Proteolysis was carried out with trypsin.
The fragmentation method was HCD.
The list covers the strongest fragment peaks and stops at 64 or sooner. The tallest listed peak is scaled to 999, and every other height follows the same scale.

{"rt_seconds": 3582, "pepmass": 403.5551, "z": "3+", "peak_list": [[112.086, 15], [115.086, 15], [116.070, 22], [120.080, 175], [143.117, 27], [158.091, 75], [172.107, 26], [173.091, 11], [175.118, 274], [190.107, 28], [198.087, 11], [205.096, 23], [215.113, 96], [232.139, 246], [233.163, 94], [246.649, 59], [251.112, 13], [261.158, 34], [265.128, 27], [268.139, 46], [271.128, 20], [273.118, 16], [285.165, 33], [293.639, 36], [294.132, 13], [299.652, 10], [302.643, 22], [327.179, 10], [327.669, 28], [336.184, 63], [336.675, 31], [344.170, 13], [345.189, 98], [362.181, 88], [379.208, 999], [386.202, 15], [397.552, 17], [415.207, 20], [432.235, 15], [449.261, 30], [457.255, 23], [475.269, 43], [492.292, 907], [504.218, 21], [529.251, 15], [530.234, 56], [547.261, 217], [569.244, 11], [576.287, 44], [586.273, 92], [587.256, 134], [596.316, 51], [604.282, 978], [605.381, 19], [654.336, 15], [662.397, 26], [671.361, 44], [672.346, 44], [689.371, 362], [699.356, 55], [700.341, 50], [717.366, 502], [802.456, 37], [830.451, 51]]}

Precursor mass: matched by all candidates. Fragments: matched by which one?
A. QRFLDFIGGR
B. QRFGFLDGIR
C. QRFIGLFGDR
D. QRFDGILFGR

D, QRFDGILFGR.

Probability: 0.99
Ions assigned: y1 (175.118), y2 (232.139), y3 (379.208), y3^2 (190.107), y4 (492.292), y4^2 (246.649), y5 (605.381), y6 (662.397), b2 (285.165), b3 (432.235), b4 (547.261), b5 (604.282), b5^2 (302.643), b6 (717.366), b7 (830.451), y1-17 (158.091), y2-17 (215.113), y3-17 (362.181), y4-17 (475.269), b2-17 (268.139), b3-17 (415.207), b4-18 (529.251), b4-17 (530.234), b4-18^2 (265.128), b5-18 (586.273), b5-17 (587.256), b5-18^2 (293.639), b5-17^2 (294.132), b6-18 (699.356), b6-17 (700.341), a5 (576.287), a6 (689.371), a7 (802.456), parent-18^3 (397.552), int. FG (205.096), int. LF-28 (233.163), int. LF (261.158), imm. R-17 (112.086), imm. F (120.080)